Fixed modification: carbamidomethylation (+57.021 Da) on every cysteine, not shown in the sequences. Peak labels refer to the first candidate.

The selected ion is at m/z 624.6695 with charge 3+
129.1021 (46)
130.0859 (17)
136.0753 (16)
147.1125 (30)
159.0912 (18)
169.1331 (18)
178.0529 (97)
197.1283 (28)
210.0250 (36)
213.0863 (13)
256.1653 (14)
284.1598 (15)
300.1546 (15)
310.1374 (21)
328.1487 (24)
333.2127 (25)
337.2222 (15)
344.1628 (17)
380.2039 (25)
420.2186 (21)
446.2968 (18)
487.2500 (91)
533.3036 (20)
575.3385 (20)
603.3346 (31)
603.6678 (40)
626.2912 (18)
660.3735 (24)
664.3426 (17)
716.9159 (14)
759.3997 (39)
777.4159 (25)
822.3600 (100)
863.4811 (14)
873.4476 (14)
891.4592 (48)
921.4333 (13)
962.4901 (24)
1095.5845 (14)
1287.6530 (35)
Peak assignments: 891.4592 -> y7, 129.1021 -> y1-H2O, 603.6678 -> precursor-CH4SO 3+ iso1, 759.3997 -> y6-H2O, 1287.6530 -> y11, 603.3346 -> precursor-CH4SO 3+, 147.1125 -> y1, 380.2039 -> y6-H2O 2+, 333.2127 -> y3, 777.4159 -> y6, 962.4901 -> y8, 575.3385 -> y5, 446.2968 -> y4, 159.0912 -> W immonium, 130.0859 -> y1-NH3, 344.1628 -> b3, 300.1546 -> int. DIA, 873.4476 -> y7-H2O, 1095.5845 -> b10
Top candidate: M(ox)PVIKPDIANW(ox)ELSVK - 0.85; something else - 0.15
Mods: oxidation on M1 and oxidation on W11; Chemical formula: C85H138N20O25S; Precursor mass error: +0.2 ppm; Matched intensity: 45%; Species: Homo sapiens

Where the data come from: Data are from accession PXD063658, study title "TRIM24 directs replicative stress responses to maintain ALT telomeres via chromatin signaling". The biological source of the sample is Homo sapiens. Biotin labelling overnight in living cells, lysis, streptavidin bead pull-down, on-bead trypsin digestion, C18 cleanup; nanoLC on 50 cm PepMap C18 over 95 min, Orbitrap Fusion Lumos, data-dependent HCD. Experimental condition: material: cells; extract: streptavidin pull-down of biotinylated proteins. Enzyme used for proteolysis: trypsin. Recorded with HCD fragmentation (instrument: Orbitrap Fusion Lumos).